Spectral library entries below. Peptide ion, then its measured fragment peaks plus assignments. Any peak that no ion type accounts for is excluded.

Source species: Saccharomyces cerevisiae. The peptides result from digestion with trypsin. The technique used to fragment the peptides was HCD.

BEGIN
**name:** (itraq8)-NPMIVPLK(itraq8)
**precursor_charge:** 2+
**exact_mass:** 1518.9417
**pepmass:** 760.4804
[305.214, 30%] [whole tag]
[342.184, 23%] [internal-PMI]
[391.262, 26%] [a1]
[419.257, 100%] [b1]
[441.253, 6%] [internal-PMIV]
[451.320, 42%] [y1]
[516.310, 16%] [b2]
[538.309, 3%] [internal-PMIVP]
[564.404, 10%] [y2]
[619.356, 21%] [a3]
[647.351, 50%] [b3]
[661.457, 86%] [y3]
[743.408, 5%] [b4-NH3]
[842.470, 4%] [b5-NH3]
[859.502, 15%] [b5]
END
P(correct): 99%

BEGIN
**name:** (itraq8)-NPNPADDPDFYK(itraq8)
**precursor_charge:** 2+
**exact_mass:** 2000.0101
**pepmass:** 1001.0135
[391.262, 39%] [a1]
[399.151, 32%] [internal-PADD]
[419.258, 100%] [b1]
[451.319, 38%] [y1]
[495.224, 25%] [internal-PNPAD]
[614.385, 33%] [y2]
[630.353, 41%] [b3]
[761.452, 44%] [y3]
[973.530, 69%] [y5]
END
P(correct): 99%